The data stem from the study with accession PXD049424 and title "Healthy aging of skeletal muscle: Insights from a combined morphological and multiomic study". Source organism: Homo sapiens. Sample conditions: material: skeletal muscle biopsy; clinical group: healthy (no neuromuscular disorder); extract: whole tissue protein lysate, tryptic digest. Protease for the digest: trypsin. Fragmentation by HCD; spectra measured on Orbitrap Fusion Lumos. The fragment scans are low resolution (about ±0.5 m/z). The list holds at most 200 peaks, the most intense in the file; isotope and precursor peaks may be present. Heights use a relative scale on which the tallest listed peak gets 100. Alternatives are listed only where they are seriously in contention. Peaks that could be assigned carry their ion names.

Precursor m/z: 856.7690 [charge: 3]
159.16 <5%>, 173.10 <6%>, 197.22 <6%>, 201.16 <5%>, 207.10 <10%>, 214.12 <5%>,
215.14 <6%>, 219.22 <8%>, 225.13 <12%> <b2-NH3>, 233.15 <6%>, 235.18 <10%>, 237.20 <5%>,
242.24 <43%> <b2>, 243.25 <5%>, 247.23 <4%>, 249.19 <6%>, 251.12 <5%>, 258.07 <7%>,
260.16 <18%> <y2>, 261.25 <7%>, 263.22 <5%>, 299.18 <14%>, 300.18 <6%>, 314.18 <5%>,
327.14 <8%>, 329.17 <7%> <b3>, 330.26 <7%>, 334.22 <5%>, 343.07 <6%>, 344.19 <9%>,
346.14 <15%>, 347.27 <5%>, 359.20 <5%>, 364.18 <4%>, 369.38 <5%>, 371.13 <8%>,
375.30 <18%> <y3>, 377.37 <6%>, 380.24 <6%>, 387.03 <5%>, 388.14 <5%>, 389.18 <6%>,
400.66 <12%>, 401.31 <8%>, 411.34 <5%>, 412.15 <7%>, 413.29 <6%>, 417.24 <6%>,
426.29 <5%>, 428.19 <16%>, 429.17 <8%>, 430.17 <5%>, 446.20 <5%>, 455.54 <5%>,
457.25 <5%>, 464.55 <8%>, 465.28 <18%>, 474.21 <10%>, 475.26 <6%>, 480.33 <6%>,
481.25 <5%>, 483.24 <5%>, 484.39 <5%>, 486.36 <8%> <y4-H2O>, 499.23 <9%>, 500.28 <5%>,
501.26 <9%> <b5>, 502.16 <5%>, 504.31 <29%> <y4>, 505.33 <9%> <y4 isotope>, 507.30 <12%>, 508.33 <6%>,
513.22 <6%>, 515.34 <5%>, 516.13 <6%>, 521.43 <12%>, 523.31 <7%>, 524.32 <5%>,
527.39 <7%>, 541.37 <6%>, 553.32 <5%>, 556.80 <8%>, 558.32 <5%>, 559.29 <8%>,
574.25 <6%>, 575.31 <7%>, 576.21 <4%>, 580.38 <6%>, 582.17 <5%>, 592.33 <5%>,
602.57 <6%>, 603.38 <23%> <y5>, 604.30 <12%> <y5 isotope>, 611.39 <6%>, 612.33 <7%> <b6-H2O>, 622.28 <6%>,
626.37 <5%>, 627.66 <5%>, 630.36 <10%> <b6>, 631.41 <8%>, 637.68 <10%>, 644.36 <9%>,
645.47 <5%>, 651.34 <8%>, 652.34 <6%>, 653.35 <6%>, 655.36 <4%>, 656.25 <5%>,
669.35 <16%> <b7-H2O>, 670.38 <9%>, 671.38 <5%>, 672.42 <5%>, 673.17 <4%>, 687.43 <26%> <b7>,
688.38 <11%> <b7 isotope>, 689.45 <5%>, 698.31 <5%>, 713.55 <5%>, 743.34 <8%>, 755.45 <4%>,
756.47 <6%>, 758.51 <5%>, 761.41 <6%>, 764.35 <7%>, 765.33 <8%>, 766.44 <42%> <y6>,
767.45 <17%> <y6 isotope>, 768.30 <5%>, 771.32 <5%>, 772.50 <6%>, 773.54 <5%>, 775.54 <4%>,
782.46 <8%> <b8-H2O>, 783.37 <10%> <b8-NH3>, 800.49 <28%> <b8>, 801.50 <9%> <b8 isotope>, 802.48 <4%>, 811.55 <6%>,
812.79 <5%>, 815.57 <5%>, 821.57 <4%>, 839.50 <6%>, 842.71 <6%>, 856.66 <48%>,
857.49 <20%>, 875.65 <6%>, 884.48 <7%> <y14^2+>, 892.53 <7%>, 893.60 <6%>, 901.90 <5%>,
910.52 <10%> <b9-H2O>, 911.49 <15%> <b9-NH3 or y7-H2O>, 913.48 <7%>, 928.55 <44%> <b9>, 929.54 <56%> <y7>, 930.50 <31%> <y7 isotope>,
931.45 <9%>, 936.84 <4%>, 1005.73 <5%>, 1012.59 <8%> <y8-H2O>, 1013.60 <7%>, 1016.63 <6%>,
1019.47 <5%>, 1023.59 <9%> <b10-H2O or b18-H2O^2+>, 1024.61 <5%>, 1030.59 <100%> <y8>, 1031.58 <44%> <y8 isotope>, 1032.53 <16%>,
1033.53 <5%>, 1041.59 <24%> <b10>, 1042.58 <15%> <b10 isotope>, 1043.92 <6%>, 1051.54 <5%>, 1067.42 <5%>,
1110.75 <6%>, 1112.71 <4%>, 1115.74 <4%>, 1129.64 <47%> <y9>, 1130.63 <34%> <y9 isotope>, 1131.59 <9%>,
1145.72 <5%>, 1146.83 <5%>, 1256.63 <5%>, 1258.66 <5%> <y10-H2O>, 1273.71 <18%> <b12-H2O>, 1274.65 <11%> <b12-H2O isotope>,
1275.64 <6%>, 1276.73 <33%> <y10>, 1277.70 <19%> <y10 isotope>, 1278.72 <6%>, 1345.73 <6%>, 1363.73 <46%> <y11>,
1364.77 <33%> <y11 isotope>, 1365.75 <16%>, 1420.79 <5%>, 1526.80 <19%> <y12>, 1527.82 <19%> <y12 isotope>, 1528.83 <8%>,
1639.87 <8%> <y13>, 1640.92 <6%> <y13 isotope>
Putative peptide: IQSTAEGIQLYSFVTYYVEDLK as its M+1 isotope [0.90]
Modified residues: none; Intensity explained: 50%; Cleavages seen: 18 of 21; Taxon: Homo sapiens; Residues the ladder does not order: I1-Q2, T4-A5, L21-K22